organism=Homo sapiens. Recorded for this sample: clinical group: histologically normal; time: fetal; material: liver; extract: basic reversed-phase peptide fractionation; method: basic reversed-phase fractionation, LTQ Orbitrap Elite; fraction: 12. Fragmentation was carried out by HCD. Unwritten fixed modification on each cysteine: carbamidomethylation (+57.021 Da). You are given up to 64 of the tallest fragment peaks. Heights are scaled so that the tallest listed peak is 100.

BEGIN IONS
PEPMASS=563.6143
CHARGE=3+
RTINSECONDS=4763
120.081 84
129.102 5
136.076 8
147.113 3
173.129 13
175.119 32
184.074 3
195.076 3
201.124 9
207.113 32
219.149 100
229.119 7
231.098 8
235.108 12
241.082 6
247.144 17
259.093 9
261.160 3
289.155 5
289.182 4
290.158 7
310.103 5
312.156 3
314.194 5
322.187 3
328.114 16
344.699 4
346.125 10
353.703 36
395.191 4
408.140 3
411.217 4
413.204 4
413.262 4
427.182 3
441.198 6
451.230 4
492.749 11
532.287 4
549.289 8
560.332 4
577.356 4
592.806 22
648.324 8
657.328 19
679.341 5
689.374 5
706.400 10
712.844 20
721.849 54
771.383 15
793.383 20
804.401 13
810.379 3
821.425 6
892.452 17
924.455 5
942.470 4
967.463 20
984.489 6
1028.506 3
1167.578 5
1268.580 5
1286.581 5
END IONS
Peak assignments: y1+ +R = 175.12, y4+ +FVR = 577.36, y4++ = 289.18, y5+ +E = 706.40, y5++ = 353.70, y6+ +D = 821.43, y6++ = 411.22, y7+ +Y = 984.49, y7++ = 492.75, y8++ +I = 549.29, y9++ +S = 592.81, y10++ +E = 657.33, y11++ +E = 721.85, y12++ +V = 771.38, b2+ +FV = 247.14, y2-NH3+ = 314.19, y3-NH3+ = 413.26, y4-NH3+ = 560.33, y5-NH3+ = 689.37, y5-H2O++ = 344.70, y6-NH3+ = 804.40, y7-NH3+ = 967.46, y9-NH3+ = 1167.58, y10-H2O++ = 648.32, y11-H2O++ = 712.84, a2+ = 219.15, int. SI-CO = 173.13, int. SI = 201.12, int. VE = 229.12, int. EE-CO = 231.10, int. EE-H2O = 241.08, int. EE = 259.09, int. EES-H2O = 328.11, int. EES = 346.13, int. YDE = 408.14, int. EFVR = 532.29, F immonium = 120.08, Y immonium = 136.08
Putative peptide: FVEESIYDEFVRR
ID confidence: very strong, 99%
PTMs: none | Chemical formula: C77H113N19O24 | Bonds covered: 10 of 12 | Species: Homo sapiens | Observed mass: 1687.821 Da